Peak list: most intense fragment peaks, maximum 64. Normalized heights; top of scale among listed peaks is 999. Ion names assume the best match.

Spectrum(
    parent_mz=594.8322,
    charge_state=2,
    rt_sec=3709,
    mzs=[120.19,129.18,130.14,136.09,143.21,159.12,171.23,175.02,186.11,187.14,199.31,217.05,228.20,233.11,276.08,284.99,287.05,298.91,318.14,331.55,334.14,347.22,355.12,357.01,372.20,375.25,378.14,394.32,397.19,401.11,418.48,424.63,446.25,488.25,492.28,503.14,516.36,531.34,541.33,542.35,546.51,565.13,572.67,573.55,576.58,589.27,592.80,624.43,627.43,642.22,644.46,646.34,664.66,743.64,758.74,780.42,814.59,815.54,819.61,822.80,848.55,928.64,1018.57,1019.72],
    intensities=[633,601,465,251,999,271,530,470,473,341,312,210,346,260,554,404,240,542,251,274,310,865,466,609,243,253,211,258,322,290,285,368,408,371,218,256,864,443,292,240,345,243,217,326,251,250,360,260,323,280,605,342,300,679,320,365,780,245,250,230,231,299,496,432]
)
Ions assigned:
Imm-F 120.19
a2 143.21
b2 171.23
y1 175.02
b3 228.20
y6²⁺ 372.20
b4 375.25
b5 446.25
y4 516.36
y5 644.46
y6 743.64
y7 814.59
y7 13C 815.54
y9 1018.57
Call: VAGFAVQPMLR (almost certain)
Modified residues: none; Elemental formula: C54H89N15O13S; Precursor mass error: +1.1 ppm; Precursor neutral mass: 1187.650 Da; Order taken from the database: V1-A2, P8-L10

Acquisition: Sample: Methylorubrum extorquens PA1. The sample: strain: PA1; material: bacterial cells. The digestion used trypsin. Fragment spectra were generated by HCD and measured on Orbitrap Fusion. MS2 resolution: low (0.5 m/z tolerance).